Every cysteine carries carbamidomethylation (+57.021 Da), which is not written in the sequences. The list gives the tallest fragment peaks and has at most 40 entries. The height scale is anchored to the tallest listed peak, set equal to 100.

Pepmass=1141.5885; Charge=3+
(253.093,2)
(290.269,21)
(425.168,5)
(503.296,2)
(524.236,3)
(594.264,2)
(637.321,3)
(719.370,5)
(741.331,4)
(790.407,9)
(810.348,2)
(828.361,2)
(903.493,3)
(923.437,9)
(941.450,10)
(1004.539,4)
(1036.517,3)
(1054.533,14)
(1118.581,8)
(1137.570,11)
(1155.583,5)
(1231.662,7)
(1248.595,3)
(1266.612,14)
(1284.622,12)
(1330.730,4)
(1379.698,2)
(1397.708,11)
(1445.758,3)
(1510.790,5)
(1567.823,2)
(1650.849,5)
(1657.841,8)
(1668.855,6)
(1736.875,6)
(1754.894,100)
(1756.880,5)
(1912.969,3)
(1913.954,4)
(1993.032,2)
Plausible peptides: {"DHVNQFSIITELLGTPPDDVINTIASENTLR": "near certain"}
Modifications: none
Calculated monoisotopic mass: 3421.7365 Da
Error: +2.1 ppm
Explained intensity: 90%
Cleavages seen: 22 of 30
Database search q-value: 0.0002
Protein's organism: Sordaria macrospora
Neutral mass: 3421.744 Da
Order not fixed by the main ion series: D1-H2, V3-Q5, P17-D18, S26-E27, N28-R31
Peak labels: b2 = 253.093, int PPDD = 425.168, y4 = 503.296, int PPDDV = 524.236, b5 = 594.264, int PPDDVI = 637.321, y6 = 719.370, b6 = 741.331, y7 = 790.407, b7-H2O = 810.348, b7 = 828.361, y8 = 903.493, b8-H2O = 923.437, b8 = 941.450, y9 = 1004.539, b9-H2O = 1036.517, b9 = 1054.533, y10 = 1118.581, b10-H2O = 1137.570, b10 = 1155.583, y11 = 1231.662, b11-H2O = 1266.612, b11 = 1284.622, y12 = 1330.730, b12-H2O = 1379.698, b12 = 1397.708, y13 = 1445.758, b13 = 1510.790, b14 = 1567.823, b15-H2O = 1650.849, y15 = 1657.841, b15 = 1668.855, y16-H2O = 1736.875, y16 = 1754.894, y18 = 1912.969

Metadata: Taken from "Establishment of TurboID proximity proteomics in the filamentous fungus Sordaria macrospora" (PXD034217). organism=Sordaria macrospora. The protein sample was treated with trypsin for digestion. MS instrument: Q Exactive HF. Charge deconvolution was applied to those fragments whose charge was readable.